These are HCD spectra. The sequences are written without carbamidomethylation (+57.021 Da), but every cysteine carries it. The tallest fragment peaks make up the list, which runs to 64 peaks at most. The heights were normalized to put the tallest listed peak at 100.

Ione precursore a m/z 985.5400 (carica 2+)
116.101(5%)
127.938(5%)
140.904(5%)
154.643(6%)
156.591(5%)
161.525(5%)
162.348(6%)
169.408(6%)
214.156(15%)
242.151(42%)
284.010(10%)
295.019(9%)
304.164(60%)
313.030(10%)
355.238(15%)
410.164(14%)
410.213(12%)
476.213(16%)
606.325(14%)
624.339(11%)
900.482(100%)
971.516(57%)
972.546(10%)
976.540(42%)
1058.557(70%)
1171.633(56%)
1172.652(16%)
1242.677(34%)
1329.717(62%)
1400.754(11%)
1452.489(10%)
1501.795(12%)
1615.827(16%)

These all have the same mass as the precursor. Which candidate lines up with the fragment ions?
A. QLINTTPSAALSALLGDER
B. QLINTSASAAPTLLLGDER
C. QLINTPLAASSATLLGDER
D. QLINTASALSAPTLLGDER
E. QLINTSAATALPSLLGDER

Option D. b and y ions matched in the spectrum: 7 for A, 8 for B, 7 for C, 13 for D and 11 for E.

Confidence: near certain
Peak labels:
mz,ion
214.156,a_2
242.151,b_2
304.164,y_2
355.238,b_3
476.213,y_4
624.339,b_6-NH3
900.482,y_8
971.516,y_9
976.540,p-H2O++
1058.557,y_10
1171.633,y_11
1242.677,y_12
1329.717,y_13
1400.754,y_14
1501.795,y_15
1615.827,y_16